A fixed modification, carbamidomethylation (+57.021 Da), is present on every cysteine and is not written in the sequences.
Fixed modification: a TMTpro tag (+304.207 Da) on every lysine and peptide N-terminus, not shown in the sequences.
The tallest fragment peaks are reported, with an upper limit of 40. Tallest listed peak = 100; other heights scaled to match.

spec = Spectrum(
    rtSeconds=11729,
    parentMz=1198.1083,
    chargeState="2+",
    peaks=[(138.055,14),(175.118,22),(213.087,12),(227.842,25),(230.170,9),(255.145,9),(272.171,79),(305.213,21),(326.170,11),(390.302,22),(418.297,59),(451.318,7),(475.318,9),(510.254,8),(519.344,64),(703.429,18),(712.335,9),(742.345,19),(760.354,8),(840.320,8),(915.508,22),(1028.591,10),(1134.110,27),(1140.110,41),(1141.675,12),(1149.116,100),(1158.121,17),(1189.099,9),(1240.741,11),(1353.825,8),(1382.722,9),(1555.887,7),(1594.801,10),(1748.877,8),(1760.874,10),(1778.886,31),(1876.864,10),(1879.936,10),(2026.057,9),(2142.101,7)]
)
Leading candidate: LTPSPDIIVLSDNEASS[Phospho]PR (95%) or LTPSPDIIVLSDNEAS[Phospho]SPR (5%)
Elemental formula: C94[13C]7H169N24[15N]2O38P | Explained intensity: 76% | Source protein: Transcriptional repressor p66-beta (GATAD2B, Q8WXI9) | Position in protein: 119-137 | Organism: Homo sapiens
Fragment assignments under the best match: 175.118 = y1, 213.087 = internal PD, 255.145 = y2-NH3, 272.171 = y2, 305.213 = cleaved tag, 326.170 = internal PDI, 390.302 = a1, 418.297 = b1, 510.254 = internal PSPDI, 519.344 = b2, 703.429 = b4, 742.345 = y7-H3PO4, 840.320 = y7, 915.508 = b6, 1028.591 = b7, 1141.675 = b8, 1149.116 = parent-H3PO4++, 1189.099 = parent-H2O++, 1240.741 = b9, 1353.825 = b10, 1382.722 = y13-H3PO4, 1555.887 = b12, 1594.801 = y15-H3PO4, 1778.886 = y17-H3PO4, 1876.864 = y17, 1879.936 = y18-H3PO4, 2026.057 = b17-H3PO4

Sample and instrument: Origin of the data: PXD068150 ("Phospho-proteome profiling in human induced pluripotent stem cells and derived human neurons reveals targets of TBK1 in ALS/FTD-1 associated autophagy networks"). The biological material was derived from Homo sapiens. Conditions of this sample: method: TMTpro 18-plex, Orbitrap HCD MS2. The proteins were cleaved with trypsin. The experiment used HCD for fragmentation.